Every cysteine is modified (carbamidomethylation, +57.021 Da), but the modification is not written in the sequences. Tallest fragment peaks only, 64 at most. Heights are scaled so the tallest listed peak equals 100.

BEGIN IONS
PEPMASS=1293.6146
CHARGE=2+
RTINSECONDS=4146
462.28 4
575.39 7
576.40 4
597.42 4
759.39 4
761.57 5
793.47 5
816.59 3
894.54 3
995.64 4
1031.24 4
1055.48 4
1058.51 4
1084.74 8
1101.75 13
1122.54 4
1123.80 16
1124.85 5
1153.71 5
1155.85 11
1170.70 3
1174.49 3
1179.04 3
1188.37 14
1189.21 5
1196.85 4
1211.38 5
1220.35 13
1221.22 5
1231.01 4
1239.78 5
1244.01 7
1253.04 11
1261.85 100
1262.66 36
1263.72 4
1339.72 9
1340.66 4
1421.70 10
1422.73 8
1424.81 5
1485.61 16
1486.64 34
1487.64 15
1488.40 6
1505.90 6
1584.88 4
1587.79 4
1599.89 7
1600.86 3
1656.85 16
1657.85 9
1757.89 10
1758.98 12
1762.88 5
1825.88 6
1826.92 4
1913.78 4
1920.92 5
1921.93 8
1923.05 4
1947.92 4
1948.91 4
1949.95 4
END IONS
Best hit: STAAM(ox)STYTGIFTDQVLSVLKGEE and a sodium ion in place of a proton (+21.982 Da), position not fixed by the fragments
Certainty: high, 90%
Source protein: Apolipoprotein C-II (APOC2, P02655)
Organism: Homo sapiens
Observed mass: 2585.215 Da
Annotated peaks:
  1486.64 y(13)
  1656.85 y(15)
  1485.61 b(14)
  1487.64 y(13)+i
  1220.35 b(23)^2
  1101.75 y(10)
  1758.98 y(16)+i
  1155.85 b(22)^2
  1757.89 y(16)
  1657.85 y(15)+i
  1339.72 y(12)
  1084.74 y(10)-17
  1921.93 y(17)+i
  575.39 y(5)
  1599.89 y(14)
  1825.88 b(17)
  1920.92 y(17)
  761.57 y(7)
  462.28 y(4)
  1340.66 y(12)+i
  1826.92 b(17)+i
  1600.86 y(14)+i

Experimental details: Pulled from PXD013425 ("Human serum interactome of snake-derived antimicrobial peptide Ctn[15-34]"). organism=Homo sapiens. The sample was digested using trypsin. Instrument: LTQ Orbitrap Velos; fragmentation: CID. Fragment masses are of low resolution, good to about 0.5 m/z.